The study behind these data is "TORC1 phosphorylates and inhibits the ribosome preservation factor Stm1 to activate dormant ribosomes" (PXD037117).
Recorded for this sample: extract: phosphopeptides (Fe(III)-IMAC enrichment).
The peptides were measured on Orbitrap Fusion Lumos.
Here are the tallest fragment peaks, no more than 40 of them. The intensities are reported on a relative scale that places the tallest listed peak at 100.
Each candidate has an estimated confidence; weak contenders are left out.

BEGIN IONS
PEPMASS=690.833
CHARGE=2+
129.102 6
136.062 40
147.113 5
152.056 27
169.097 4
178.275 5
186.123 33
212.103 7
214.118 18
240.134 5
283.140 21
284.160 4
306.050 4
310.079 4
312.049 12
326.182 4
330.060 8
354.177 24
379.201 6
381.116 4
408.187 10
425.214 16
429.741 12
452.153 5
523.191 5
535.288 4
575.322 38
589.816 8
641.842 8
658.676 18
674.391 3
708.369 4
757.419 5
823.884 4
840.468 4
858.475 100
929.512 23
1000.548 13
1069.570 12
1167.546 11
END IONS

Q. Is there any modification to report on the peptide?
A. Yes. Modification entry: phosphorylation on S3.

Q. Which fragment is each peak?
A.
  147.113 y1
  379.201 y3
  575.322 y5
  674.391 y6
  858.475 y8
  429.741 y8(2+)
  929.512 y9
  1000.548 y10
  1167.546 y11
  214.118 b2
  381.116 b3
  452.153 b4
  523.191 b5
  129.102 y1-H2O
  840.468 y8-H2O
  1069.570 y11-H3PO4
  535.288 y11-H3PO4(2+)
  283.140 b3-H3PO4
  354.177 b4-H3PO4
  425.214 b5-H3PO4
  708.369 b8-H3PO4
  186.123 a2
  641.842 precursor-H3PO4(2+)
  169.097 int. AP
  240.134 int. AAP
  284.160 int. PSV
  310.079 int. S[+79.9663]AA

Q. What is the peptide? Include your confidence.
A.
* NVS[+79.9663]AAPSVPVTMK - very high, 99%

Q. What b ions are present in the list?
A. b2, b3, b4 and b5.

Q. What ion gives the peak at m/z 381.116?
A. Ion b3 is the peak at m/z 381.116: the first 3 residues (NVS), charge 1+.